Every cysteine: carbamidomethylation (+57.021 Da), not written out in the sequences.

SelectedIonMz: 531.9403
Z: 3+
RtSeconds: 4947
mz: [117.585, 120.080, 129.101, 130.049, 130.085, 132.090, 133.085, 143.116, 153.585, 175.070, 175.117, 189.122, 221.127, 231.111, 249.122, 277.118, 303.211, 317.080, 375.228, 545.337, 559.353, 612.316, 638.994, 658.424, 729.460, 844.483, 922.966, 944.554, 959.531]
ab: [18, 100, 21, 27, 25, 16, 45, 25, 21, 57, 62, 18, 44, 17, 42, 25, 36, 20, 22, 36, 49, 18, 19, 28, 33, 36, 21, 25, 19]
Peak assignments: 120.08 [immonium F], 175.07 [a2], 175.12 [y1], 221.13 [int TF-CO], 231.11 [int TF-H2O], 249.12 [int TF], 277.12 [int FE], 303.21 [y2], 545.34 [y4], 658.42 [y5], 729.46 [y6], 844.48 [y7]
Best hit: DSTFEAVDALLEKR
Estimated confidence: fairly confident, 90%
PTMs: none
Elemental formula: C69H112N18O25
Precursor error: -3.5 ppm
Explained intensity: 56%
Bond coverage: 6 of 13
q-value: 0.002
Source protein: Molybdenum cofactor biosynthesis protein B (moaB, A0A0K2GB33)
Protein positions: 91-104
Measured neutral mass: 1592.799 Da
Stretches of unproven order: D1-V7, L11-E12

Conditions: The origin of the sample is Nitrospira moscoviensis. Recorded for this sample: run type: fraction series; strain: M-1; genome: NZ_CP011801.1; material: cells; medium: NOB mineral salts medium with nitrite; setting: membrane bioreactor, steady state; extract: soluble protein fraction, high pH reversed-phase fractionated; fraction: high pH fraction 4. Cleavage enzyme: trypsin. Acquisition was done on Q Exactive.